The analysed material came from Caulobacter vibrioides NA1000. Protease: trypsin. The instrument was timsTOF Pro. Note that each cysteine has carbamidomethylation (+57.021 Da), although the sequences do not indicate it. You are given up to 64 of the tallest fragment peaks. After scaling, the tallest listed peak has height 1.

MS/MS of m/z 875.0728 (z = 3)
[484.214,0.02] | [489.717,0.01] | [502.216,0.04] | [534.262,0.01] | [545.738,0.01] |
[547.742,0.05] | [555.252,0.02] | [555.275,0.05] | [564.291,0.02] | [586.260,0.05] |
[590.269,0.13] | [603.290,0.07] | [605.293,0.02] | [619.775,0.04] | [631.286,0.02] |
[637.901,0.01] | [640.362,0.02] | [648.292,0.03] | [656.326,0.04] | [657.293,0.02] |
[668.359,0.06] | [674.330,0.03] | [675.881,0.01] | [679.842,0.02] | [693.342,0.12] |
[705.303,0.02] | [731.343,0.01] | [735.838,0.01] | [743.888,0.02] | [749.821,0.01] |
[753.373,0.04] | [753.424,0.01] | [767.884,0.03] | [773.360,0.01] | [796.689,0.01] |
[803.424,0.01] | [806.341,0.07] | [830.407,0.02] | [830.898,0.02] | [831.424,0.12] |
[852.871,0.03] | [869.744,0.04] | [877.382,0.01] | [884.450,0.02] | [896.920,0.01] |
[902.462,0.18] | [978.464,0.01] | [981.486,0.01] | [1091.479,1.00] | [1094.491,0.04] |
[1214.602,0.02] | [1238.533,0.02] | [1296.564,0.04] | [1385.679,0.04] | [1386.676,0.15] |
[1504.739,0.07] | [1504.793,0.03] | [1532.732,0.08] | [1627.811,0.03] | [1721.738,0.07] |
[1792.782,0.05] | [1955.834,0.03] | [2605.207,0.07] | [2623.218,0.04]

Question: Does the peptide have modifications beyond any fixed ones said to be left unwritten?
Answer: Yep: oxidation on P16.

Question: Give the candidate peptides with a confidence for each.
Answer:
#1 APSIGELYAPQSNGFP(ox)TATDPCSAR: 90%

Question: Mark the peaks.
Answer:
m/z 1091.479: y10+
m/z 902.462: b9+
m/z 590.269: y5+
m/z 831.424: b8+
m/z 1532.732: b15+
m/z 1721.738: y16+
m/z 806.341: y7+
m/z 1504.739: a15+
m/z 668.359: b7+
m/z 1792.782: y17+
m/z 555.275: b6+
m/z 1385.679: b14+
m/z 619.775: y11++
m/z 502.216: P(ox)TATD internal
m/z 648.292: y12++
m/z 1955.834: y18+
m/z 852.871: y16-NH3++
m/z 884.450: b9-H2O+
m/z 640.362: a7+
m/z 631.286: PQSNGF internal
m/z 484.214: PQSNG internal
m/z 1238.533: y11+
m/z 705.303: y6+
m/z 1214.602: b12+
m/z 489.717: y9++
m/z 981.486: b10-H2O+
m/z 803.424: a8+
m/z 877.382: y8+